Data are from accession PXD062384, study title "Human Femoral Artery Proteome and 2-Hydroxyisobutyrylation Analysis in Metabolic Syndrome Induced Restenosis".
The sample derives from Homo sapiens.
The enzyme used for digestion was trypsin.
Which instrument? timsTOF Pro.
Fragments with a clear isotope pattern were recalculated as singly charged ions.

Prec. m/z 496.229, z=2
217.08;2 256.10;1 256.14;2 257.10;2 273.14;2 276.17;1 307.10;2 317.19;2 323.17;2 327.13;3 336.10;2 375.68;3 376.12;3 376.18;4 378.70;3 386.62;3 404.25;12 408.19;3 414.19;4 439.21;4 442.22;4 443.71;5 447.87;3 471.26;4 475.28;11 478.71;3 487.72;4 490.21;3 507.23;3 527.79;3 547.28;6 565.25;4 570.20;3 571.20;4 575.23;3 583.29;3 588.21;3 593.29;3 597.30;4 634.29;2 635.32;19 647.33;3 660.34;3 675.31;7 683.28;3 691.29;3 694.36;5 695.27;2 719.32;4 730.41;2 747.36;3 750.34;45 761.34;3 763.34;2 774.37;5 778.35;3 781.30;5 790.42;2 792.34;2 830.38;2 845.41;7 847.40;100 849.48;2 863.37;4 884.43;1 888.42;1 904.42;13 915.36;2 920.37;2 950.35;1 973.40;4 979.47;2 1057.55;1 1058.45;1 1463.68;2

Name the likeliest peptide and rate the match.
SGPDC[+57.0215]AGSLK
Confidence in the match: 99%
Runners-up: none close

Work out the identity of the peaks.
- y_7++, 375.68
- y_4, 404.25
- y_9-H2O++, 443.71
- y_5, 475.28
- precursor-NH3++, 487.72
- b_6-H2O, 570.20
- b_6, 588.21
- y_6, 635.32
- y_7, 750.34
- y_8-NH3, 830.38
- y_8, 847.40
- y_9, 904.42

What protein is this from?
Synaptopodin-2 (SYNPO2, Q9UMS6), residues 148 to 157.

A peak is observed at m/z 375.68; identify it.
At m/z 375.68 the ion is y_7++, which denotes the last 7 residues (DCAGSLK), charge 2+.

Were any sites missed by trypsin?
Zero.